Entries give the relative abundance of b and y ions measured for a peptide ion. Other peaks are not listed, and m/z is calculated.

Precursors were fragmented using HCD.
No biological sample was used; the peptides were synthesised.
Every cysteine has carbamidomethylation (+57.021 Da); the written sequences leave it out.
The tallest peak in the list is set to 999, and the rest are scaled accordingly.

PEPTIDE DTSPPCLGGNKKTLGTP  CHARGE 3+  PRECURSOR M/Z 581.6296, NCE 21
116.071 / 60 (y1+)
217.082 / 238 (b2+)
304.114 / 34 (b3+)
486.777 / 6 (y10++)
671.861 / 192 (y13++)
720.387 / 999 (y14++)
763.903 / 949 (y15++)
814.409 / 49 (b16++)
814.427 / 49 (y16++)

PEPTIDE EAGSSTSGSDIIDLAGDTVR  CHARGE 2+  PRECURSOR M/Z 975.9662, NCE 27
175.119 / 347 (y1+)
201.087 / 123 (b2+)
258.108 / 257 (b3+)
345.140 / 130 (b4+)
375.235 / 245 (y3+)
490.262 / 80 (y4+)
547.283 / 822 (y5+)
618.321 / 832 (y6+)
731.405 / 380 (y7+)
760.384 / 63 (y15++)
846.432 / 999 (y8+)
879.333 / 107 (b10+)
959.516 / 932 (y9+)
992.417 / 89 (b11+)
1072.600 / 322 (y10+)
1105.501 / 71 (b12+)
1187.627 / 283 (y11+)
1220.528 / 79 (b13+)
1274.659 / 248 (y12+)
1331.680 / 702 (y13+)
1418.712 / 594 (y14+)
1519.760 / 303 (y15+)
1606.792 / 139 (y16+)

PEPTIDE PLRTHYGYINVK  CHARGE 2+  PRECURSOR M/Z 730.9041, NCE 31
147.113 / 131 (y1+)
211.144 / 15 (b2+)
246.181 / 144 (y2+)
360.224 / 185 (y3+)
367.245 / 51 (b3+)
384.711 / 20 (b6++)
413.222 / 109 (b7++)
468.293 / 21 (b4+)
473.308 / 64 (y4+)
494.754 / 420 (b8++)
551.296 / 233 (b9++)
605.352 / 120 (b5+)
608.317 / 999 (b10++)
625.836 / 21 (y10++)
636.372 / 21 (y5+)
657.851 / 326 (b11++)
682.378 / 19 (y11++)
693.393 / 54 (y6+)
768.415 / 97 (b6+)
825.437 / 60 (b7+)
856.456 / 43 (y7+)
988.500 / 133 (b8+)
993.515 / 14 (y8+)
1094.563 / 28 (y9+)
1101.584 / 146 (b9+)
1215.627 / 150 (b10+)
1250.664 / 10 (y10+)
1314.695 / 46 (b11+)

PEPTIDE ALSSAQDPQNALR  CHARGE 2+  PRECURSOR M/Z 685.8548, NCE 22
175.119 / 151 (y1+)
185.128 / 211 (b2+)
272.160 / 147 (b3+)
288.203 / 109 (y2+)
359.193 / 42 (b4+)
359.240 / 84 (y3+)
430.230 / 224 (b5+)
471.244 / 64 (y8++)
473.283 / 75 (y4+)
506.762 / 85 (y9++)
550.278 / 167 (y10++)
558.288 / 184 (b6+)
593.794 / 848 (y11++)
601.342 / 26 (y5+)
650.336 / 60 (y12++)
673.315 / 390 (b7+)
698.394 / 999 (y6+)
813.421 / 682 (y7+)
898.427 / 29 (b9+)
941.480 / 665 (y8+)
1012.517 / 301 (y9+)
1083.506 / 62 (b11+)
1099.549 / 209 (y10+)
1186.581 / 296 (y11+)
1196.591 / 100 (b12+)